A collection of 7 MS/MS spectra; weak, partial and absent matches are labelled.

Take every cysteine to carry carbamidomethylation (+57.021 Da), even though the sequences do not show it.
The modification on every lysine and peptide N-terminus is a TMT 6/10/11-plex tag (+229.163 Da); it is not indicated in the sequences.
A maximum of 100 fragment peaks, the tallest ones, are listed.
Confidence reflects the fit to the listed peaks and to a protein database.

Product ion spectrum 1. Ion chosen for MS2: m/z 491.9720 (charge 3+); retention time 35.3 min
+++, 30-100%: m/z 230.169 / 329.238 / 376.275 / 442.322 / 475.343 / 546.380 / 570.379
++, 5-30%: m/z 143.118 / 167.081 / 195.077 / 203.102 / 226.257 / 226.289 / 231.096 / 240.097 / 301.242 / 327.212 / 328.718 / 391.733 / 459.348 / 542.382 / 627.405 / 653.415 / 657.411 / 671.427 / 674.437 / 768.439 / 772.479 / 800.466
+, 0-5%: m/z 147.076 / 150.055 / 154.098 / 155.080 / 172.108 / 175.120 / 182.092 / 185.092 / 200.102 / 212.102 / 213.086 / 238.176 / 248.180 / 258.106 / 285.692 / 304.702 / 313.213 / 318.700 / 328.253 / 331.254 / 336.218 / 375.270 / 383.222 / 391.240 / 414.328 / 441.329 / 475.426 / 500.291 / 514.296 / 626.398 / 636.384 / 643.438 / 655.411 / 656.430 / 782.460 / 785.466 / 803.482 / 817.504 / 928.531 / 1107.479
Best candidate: VLQTEQAVK
Match confidence: 0.99
Other candidates: none
Mass error: -1.8 ppm; Explained intensity: 76%; Protein: Mth938 domain-containing protein (AAMDC, Q9H7C9); Neutral mass: 1472.894 Da
Peak assignments:
- 172.108: int(QA-CO)
- 200.102: int(QA)
- 203.102: int(TE-CO)
- 213.086: int(TE-H2O)
- 230.169: tag ion
- 231.096: int(TE)
- 238.176: y2^2+
- 240.097: int(EQ-H2O)
- 258.106: int(EQ)
- 301.242: a1
- 329.238: b1
- 376.275: y1
- 414.328: a2
- 442.322: b2
- 475.343: y2
- 542.382: a3
- 546.380: y3
- 570.379: b3
- 653.415: b4-H2O
- 656.430: y4-H2O
- 657.411: y4-NH3
- 671.427: b4
- 674.437: y4
- 772.479: a5
- 782.460: b5-H2O
- 785.466: y5-H2O
- 800.466: b5
- 803.482: y5
- 928.531: b6

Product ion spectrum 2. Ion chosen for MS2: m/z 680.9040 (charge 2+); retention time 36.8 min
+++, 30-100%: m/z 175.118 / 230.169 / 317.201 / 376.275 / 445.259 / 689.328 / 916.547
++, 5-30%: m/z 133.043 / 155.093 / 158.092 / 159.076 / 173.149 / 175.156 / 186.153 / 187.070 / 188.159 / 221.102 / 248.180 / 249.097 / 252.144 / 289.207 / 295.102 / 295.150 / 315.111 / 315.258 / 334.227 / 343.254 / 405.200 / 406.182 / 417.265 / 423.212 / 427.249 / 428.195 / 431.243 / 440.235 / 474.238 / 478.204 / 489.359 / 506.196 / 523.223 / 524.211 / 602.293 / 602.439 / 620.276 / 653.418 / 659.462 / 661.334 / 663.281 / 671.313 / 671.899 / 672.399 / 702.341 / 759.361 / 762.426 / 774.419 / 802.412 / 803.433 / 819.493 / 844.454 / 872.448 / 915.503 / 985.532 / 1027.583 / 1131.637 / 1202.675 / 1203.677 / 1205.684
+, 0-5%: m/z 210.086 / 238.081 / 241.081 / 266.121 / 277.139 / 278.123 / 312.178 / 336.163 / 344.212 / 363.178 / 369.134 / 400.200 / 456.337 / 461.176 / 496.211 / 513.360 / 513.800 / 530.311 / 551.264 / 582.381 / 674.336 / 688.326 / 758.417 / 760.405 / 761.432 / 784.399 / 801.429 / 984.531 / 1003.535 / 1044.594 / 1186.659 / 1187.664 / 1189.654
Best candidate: SQPCGLLK
Match confidence: 0.99
Other candidates: none
Mass error: -1.1 ppm; Explained intensity: 42%; Protein: Zinc finger FYVE domain-containing protein 16 (ZFYVE16, Q7Z3T8); Neutral mass: 1359.793 Da
Peak assignments:
- 133.043: imm C(cam)
- 230.169: tag ion
- 289.207: a1
- 315.111: int(PCG)
- 317.201: b1
- 376.275: y1
- 417.265: a2
- 427.249: b2-H2O
- 428.195: int(PCGL)
- 445.259: b2
- 489.359: y2
- 602.439: y3
- 659.462: y4
- 671.899: precursor-H2O^2+
- 672.399: precursor-H2O^2+ iso1
- 702.341: b4
- 759.361: b5
- 819.493: y5
- 844.454: a6
- 872.448: b6
- 916.547: y6
- 985.532: b7
- 1027.583: y7-NH3
- 1044.594: y7

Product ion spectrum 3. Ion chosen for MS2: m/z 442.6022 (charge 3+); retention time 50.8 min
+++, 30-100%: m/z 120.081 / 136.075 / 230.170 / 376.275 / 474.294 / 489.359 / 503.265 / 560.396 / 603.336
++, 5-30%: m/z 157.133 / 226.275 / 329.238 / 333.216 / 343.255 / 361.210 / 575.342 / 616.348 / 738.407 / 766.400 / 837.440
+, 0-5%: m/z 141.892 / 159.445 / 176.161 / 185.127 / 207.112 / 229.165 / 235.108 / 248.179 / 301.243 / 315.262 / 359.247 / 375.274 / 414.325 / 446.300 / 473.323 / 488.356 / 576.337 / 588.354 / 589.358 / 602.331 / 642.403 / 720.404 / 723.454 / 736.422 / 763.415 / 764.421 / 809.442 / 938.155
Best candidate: MLEYALK
Match confidence: 0.99
Other candidates: none
Mass error: +1.3 ppm; Explained intensity: 76%; Neutral mass: 1324.785 Da
Peak assignments:
- 136.075: imm Y
- 157.133: int(AL-CO)
- 185.127: int(AL)
- 207.112: int(YA-CO)
- 230.170: tag ion
- 235.108: int(YA)
- 333.216: a1
- 359.247: y1-NH3
- 361.210: b1
- 376.275: y1
- 446.300: a2
- 474.294: b2
- 489.359: y2
- 560.396: y3
- 575.342: a3
- 603.336: b3
- 723.454: y4
- 738.407: a4
- 766.400: b4
- 809.442: a5
- 837.440: b5

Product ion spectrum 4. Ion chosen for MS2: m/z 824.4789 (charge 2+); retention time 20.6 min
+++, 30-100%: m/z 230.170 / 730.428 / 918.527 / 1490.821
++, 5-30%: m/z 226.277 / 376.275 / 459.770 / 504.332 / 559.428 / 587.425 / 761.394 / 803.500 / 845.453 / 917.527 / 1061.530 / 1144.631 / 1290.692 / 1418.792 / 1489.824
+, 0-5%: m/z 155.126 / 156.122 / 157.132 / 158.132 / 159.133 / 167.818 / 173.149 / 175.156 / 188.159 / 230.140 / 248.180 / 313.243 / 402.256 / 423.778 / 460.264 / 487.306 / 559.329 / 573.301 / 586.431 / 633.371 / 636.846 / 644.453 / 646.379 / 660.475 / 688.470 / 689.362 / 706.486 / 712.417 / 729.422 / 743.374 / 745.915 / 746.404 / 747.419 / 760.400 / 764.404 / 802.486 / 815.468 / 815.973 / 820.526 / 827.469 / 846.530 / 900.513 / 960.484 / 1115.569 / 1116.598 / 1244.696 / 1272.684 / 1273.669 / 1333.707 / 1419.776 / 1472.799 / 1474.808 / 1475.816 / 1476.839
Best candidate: KTDDPEQK
Match confidence: 0.99
Other candidates: none
Mass error: -0.9 ppm; Explained intensity: 68%; Protein: Aspartyl/asparaginyl beta-hydroxylase (ASPH, Q12797); Neutral mass: 1646.943 Da
Peak assignments:
- 230.170: tag ion
- 376.275: y1
- 459.770: b4^2+
- 487.306: y2-NH3
- 504.332: y2
- 559.428: a1
- 587.425: b1
- 633.371: y3
- 636.846: b7^2+
- 660.475: a2
- 688.470: b2
- 712.417: y4-H2O
- 730.428: y4
- 803.500: b3
- 815.468: precursor-H2O^2+
- 815.973: precursor-NH3^2+
- 845.453: y5
- 900.513: b4-H2O
- 918.527: b4
- 960.484: y6
- 1061.530: y7
- 1144.631: b6
- 1272.684: b7

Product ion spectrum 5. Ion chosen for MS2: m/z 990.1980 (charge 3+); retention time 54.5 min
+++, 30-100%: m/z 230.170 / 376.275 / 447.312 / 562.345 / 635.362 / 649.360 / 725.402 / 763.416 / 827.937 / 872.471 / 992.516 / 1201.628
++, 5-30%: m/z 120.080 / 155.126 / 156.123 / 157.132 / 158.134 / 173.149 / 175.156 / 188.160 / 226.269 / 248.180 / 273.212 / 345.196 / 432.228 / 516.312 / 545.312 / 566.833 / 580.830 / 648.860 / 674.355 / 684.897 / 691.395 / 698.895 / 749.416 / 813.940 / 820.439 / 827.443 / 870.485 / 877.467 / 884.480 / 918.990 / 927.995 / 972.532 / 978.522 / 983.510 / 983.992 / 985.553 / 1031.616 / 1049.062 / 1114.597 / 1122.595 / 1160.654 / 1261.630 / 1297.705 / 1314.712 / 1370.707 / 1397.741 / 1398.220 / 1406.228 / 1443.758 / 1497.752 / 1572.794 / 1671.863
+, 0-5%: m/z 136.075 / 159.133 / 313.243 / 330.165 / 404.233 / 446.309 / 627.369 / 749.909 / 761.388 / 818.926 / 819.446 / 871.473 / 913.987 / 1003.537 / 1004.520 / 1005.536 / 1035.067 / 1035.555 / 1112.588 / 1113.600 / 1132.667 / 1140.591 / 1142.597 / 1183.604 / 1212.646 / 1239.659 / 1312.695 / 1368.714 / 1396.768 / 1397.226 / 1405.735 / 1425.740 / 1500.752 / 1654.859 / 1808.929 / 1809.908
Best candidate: DSIEKEHVEEISELFYDAK
Match confidence: 0.99
Other candidates: none
Mass error: +1.2 ppm; Explained intensity: 69%; Protein: RuvB-like 1 (RUVBL1, Q9Y265); Neutral mass: 2967.572 Da
Peak assignments:
- 120.080: imm F
- 136.075: imm Y
- 230.170: tag ion
- 330.165: int(SIE)
- 345.196: b1
- 376.275: y1
- 404.233: a2
- 432.228: b2
- 447.312: y2
- 516.312: b5^2+
- 545.312: b3
- 580.830: b6^2+
- 648.860: y9-H2O^2+
- 649.360: b7^2+
- 674.355: b4
- 698.895: b8^2+
- 725.402: y4
- 763.416: b9^2+
- 818.926: b10-H2O^2+
- 827.937: b10^2+
- 872.471: y5
- 884.480: b11^2+
- 918.990: b12-H2O^2+
- 927.995: b12^2+
- 983.510: b13-H2O^2+
- 985.553: y6
- 992.516: b13^2+
- 1031.616: b5
- 1049.062: b14^2+
- 1114.597: y7
- 1122.595: b15^2+
- 1132.667: a6
- 1160.654: b6
- 1201.628: y8
- 1212.646: y16^2+
- 1261.630: b17^2+
- 1297.705: b7
- 1312.695: y18^2+
- 1314.712: y9
- 1425.740: y10-H2O
- 1443.758: y10
- 1572.794: y11
- 1654.859: b10
- 1671.863: y12
- 1808.929: y13

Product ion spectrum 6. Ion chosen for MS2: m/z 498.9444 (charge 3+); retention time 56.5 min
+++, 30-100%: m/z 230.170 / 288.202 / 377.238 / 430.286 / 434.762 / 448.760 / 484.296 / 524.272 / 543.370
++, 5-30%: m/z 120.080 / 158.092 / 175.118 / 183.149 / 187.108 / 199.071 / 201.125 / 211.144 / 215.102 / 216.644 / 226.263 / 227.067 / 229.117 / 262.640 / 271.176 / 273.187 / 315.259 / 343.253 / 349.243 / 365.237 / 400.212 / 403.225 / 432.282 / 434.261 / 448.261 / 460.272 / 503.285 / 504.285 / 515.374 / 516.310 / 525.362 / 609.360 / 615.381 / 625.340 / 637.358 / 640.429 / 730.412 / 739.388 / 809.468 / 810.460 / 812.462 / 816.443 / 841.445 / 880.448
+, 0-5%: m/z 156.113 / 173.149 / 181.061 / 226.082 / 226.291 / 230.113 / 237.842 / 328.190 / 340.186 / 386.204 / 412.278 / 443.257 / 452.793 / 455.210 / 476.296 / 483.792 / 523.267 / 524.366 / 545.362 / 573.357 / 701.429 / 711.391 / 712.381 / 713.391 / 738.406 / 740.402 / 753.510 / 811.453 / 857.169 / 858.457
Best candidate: FM[Oxidation]LQDVIDLR
Match confidence: 0.50
Other candidates: FM[Oxidation]LQDVLDLR [0.50]
Neutral mass: 1493.811 Da
Peak assignments under the best match:
- 120.080: imm F
- 158.092: y1-NH3
- 175.118: y1
- 230.170: tag ion
- 271.176: y2-NH3
- 288.202: y2
- 349.243: a1
- 377.238: b1
- 386.204: y3-NH3
- 403.225: y3
- 460.272: b2-CH4SO
- 516.310: y4
- 524.272: b2
- 573.357: b3-CH4SO
- 609.360: a3
- 615.381: y5
- 637.358: b3
- 730.412: y6
- 816.443: b5-CH4SO
- 841.445: y7-NH3
- 858.457: y7
- 880.448: b5

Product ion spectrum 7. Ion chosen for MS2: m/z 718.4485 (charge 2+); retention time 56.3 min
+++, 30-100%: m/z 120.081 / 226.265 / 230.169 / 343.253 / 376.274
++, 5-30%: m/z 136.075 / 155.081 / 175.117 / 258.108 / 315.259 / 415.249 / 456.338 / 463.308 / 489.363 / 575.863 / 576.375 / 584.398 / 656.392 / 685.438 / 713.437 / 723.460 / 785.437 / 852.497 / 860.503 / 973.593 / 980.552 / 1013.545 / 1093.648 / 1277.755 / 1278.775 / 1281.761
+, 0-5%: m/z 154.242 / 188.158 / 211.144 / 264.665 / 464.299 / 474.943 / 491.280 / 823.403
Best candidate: IIQEFLSK
Match confidence: 0.99
Other candidates: none
Mass error: -1.9 ppm; Explained intensity: 62%; Protein: DNA mismatch repair protein Msh2 (MSH2, P43246); Neutral mass: 1434.882 Da
Peak assignments:
- 120.081: imm F
- 230.169: tag ion
- 258.108: int(QE)
- 315.259: a1
- 343.253: b1
- 376.274: y1
- 456.338: b2
- 463.308: y2
- 584.398: b3
- 713.437: b4
- 723.460: y4
- 852.497: y5
- 860.503: b5
- 973.593: b6
- 980.552: y6
- 1093.648: y7

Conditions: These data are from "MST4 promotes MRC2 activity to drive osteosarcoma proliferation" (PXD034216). This one is from Homo sapiens. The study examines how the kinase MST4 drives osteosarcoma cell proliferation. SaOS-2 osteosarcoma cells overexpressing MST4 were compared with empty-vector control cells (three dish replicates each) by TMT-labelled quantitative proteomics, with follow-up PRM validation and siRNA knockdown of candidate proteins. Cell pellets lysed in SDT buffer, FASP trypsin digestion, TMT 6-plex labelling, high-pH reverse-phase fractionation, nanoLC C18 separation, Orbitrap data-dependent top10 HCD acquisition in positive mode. The sample: strain: SaOS-2; material: osteosarcoma cells; tmt mix: MST4 overexpression and empty vector control, three replicates each. Proteolytic enzyme: trypsin. Acquisition: HCD on Orbitrap Fusion.